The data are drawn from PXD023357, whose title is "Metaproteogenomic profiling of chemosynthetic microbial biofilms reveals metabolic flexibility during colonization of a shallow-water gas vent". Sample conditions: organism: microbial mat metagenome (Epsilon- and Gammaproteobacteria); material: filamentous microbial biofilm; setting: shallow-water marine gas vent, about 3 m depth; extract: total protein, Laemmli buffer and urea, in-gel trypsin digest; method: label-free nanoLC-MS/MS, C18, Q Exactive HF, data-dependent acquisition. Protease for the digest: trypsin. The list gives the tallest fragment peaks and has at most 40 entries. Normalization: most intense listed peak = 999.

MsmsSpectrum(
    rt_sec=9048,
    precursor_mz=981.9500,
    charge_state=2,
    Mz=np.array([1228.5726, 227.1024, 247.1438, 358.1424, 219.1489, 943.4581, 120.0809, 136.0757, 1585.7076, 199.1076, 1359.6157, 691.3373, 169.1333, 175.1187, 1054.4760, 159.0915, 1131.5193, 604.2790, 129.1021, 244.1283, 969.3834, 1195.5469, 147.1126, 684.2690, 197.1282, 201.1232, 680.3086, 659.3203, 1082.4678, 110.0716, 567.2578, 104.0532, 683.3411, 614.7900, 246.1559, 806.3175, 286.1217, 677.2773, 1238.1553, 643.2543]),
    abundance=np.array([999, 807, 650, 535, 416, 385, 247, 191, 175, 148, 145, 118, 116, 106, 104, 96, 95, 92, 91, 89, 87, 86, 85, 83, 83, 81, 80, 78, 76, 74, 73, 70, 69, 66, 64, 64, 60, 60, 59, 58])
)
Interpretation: unassigned